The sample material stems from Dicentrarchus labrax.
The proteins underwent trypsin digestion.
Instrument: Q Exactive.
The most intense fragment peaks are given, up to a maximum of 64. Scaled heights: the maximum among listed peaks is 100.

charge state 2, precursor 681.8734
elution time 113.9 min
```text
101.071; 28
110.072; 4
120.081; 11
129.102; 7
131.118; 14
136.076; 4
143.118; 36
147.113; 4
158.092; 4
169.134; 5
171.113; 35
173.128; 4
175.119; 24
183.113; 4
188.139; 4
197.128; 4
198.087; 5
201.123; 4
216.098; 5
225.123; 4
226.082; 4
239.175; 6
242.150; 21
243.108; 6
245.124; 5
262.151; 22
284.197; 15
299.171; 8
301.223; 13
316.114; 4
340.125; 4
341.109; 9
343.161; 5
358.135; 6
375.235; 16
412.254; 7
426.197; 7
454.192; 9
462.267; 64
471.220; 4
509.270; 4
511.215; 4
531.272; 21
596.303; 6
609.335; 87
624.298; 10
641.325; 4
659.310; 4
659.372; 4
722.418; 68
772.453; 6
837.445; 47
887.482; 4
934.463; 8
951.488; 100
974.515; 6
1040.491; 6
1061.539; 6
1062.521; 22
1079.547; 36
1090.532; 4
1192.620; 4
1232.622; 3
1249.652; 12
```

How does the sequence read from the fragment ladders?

Taking the precursor at m/z 681.8734 with its charge of 2+, we get a neutral mass of 1361.732 Da.

y ions in order from the C-terminus, measured from water plus a proton (19.018):
y1 175.119: +156.101 = R
y2 262.151: +87.032 = S
y3 375.235: +113.084 = L/I
y4 462.267: +87.032 = S
y5 609.335: +147.068 = F
y6 722.418: +113.083 = L/I
y7 837.445: +115.027 = D
y8 951.488: +114.043 = N
y9 1079.547: +128.059 = Q
y10 1192.620: +113.073 = L/I
y11 1249.652: +57.032 = G
Delta mass, final y ion to intact peptide (MH+): 113.09 = L/I

b-ion ladder, read starting at the N-terminus, from a single proton (1.007):
b2 171.113: +170.106 = a gap that could be A + V, or G + L/I
b3 284.197: +113.084 = L/I
b4 412.254: +128.057 = Q
b6 641.325: +229.071 = a gap that could be D + N

The match is LGLQNDLFSLSR (calculated mass 1361.730 Da). The ladders do not distinguish L from I.

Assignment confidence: 0.99
What each peak is:
m/z 101.071: imm(Q)
m/z 120.081: imm(F)
m/z 143.118: a2
m/z 158.092: y1-NH3
m/z 171.113: b2
m/z 173.128: int. SL-CO
m/z 175.119: y1
m/z 183.113: int. SL-H2O
m/z 201.123: int. SL
m/z 242.150: int. LQ
m/z 243.108: int. QN
m/z 245.124: y2-NH3
m/z 262.151: y2
m/z 284.197: b3
m/z 299.171: int. GLQ
m/z 343.161: int. NDL
m/z 358.135: int. QND
m/z 375.235: y3
m/z 412.254: b4
m/z 462.267: y4
m/z 471.220: int. LQND
m/z 509.270: b5-NH3
m/z 531.272: y9-H2O²⁺
m/z 609.335: y5
m/z 624.298: b6-NH3
m/z 641.325: b6
m/z 722.418: y6
m/z 837.445: y7
m/z 934.463: y8-NH3
m/z 951.488: y8
m/z 1061.539: y9-H2O
m/z 1062.521: y9-NH3
m/z 1079.547: y9
m/z 1192.620: y10
m/z 1232.622: y11-NH3
m/z 1249.652: y11
Further peaks fit a co-eluting peptide: GITDSDLEEILR, charge 2, m/z 680.85; its peaks: y5 659.372, y6 772.453, y7 887.482, y8 974.515